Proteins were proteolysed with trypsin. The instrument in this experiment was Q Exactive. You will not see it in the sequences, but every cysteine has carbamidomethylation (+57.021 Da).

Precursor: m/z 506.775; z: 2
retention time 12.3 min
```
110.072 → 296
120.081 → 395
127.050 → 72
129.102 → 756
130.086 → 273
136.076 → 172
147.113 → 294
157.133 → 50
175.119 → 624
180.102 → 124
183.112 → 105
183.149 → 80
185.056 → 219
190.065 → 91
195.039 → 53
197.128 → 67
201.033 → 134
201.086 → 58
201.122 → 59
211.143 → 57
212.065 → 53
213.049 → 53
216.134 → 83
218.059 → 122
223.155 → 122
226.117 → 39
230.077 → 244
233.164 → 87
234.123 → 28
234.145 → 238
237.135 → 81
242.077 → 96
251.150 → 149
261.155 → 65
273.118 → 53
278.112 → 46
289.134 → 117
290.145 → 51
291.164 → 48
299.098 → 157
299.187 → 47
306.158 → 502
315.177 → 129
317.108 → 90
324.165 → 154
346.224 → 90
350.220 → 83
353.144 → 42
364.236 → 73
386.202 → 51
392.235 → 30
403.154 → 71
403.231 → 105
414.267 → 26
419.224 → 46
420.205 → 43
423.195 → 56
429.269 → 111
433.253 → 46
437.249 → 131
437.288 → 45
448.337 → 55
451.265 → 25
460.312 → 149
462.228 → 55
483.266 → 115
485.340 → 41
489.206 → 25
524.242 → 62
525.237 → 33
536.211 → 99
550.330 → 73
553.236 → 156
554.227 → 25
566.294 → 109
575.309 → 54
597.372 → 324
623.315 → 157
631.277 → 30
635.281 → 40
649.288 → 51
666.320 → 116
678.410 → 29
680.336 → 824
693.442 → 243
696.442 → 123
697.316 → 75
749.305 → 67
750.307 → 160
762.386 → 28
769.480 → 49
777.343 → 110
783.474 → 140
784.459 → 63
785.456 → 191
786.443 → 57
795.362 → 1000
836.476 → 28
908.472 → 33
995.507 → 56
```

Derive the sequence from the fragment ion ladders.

Precursor m/z = 506.775, charge = 2+, neutral mass = 1011.535 Da.

y series, read from the C-terminus, beginning at water plus a proton (19.018):
y1 147.113: +128.095 = K
y2 234.145: +87.032 = S
y4 460.312: +226.167 = a gap consistent with L/I + L/I
y5 597.372: +137.060 = H
y6 696.442: +99.070 = V
y7 783.474: +87.032 = S
From the final y ion to the full peptide (MH+): 229.07 = maybe D + N; order not shown

b-ion series, N-terminus onward, starting at 1.007 (a proton):
b2 230.077: +229.070 = maybe D + N; order not shown
b3 317.108: +87.031 = S
b5 553.236: +236.128 = maybe H + V; order not shown
b6 666.320: +113.084 = L/I
Interval from the last b ion to the full peptide (MH+ less H2O): 328.21 = a gap, left open

Between the cleavages of b 666.320 and y 234.145, by the precursor mass: 113.08 = L/I

These steps get as far as [229.070]SVHLLSK, leaving the gaps open. L stands for leucine or isoleucine, which have the same mass.

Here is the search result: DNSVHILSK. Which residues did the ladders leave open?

DN accounts for the 229.070 gap (calc. 229.070).
The peptide's calculated mass is 1011.535 Da.

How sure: 0.99
What each peak is: 110.072 -> imm H; 129.102 -> y1-H2O; 130.086 -> y1-NH3; 147.113 -> y1; 212.065 -> b2-H2O; 213.049 -> b2-NH3; 216.134 -> y2-H2O; 230.077 -> b2; 234.145 -> y2; 299.098 -> b3-H2O; 299.187 -> y5++; 306.158 -> SVH-H2O internal; 317.108 -> b3; 324.165 -> SVH internal; 350.220 -> VHI internal; 364.236 -> HIL internal; 392.235 -> y7++; 437.249 -> SVHI internal; 451.265 -> HILS internal; 460.312 -> y4; 536.211 -> b5-NH3; 553.236 -> b5; 597.372 -> y5; 649.288 -> b6-NH3; 666.320 -> b6; 696.442 -> y6; 762.386 -> b7-NH3; 783.474 -> y7